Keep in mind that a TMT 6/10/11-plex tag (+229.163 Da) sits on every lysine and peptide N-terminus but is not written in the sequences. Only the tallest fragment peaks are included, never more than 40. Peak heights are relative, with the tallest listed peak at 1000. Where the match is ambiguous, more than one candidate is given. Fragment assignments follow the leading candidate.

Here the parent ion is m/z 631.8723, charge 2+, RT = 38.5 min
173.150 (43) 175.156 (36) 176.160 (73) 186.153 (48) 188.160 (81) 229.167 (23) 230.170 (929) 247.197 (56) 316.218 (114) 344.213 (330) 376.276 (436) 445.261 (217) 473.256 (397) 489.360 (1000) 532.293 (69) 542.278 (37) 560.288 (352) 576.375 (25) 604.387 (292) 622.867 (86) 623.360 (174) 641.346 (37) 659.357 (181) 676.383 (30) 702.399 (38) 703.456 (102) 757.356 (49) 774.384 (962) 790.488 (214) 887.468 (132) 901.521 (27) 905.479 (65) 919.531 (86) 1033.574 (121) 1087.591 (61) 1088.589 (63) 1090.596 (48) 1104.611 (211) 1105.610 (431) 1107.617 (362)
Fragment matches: 489.360 y2 | 774.384 b5 | 230.170 intact tag | 376.276 y1 | 473.256 b2 | 560.288 b3 | 344.213 b1 | 604.387 y3 | 445.261 a2 | 790.488 y5 | 659.357 b4 | 623.360 precursor-NH3²⁺ | 887.468 b6 | 316.218 a1 | 703.456 y4 | 919.531 y6 | 622.867 precursor-H2O²⁺ | 532.293 a3 | 757.356 b5-NH3 | 542.278 b3-H2O | 641.346 b4-H2O | 901.521 y6-H2O
Candidate: NESVDLK
Confidence in the match: 0.99
Mods: only the fixed ones; Molecular formula: C49[13C]8H97N11[15N]2O18; Calculated monoisotopic mass: 1261.7284 Da; Error: +1.3 ppm; Intensity explained: 77%; Cleavages seen: 6 of 6; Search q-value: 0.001; Source protein: GH04176p (Sip1, Q7K5M6); Observed mass: 1261.730 Da

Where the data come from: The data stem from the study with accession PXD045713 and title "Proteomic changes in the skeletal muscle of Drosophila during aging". Taxonomy: Drosophila melanogaster. Conditions of this sample: run type: fraction series; strain: w1118; material: thorax (skeletal muscle), male; mixed conditions: age 1 week and 8 weeks; fraction: 5. Protease for the digest: trypsin. Acquisition: HCD on Orbitrap Fusion.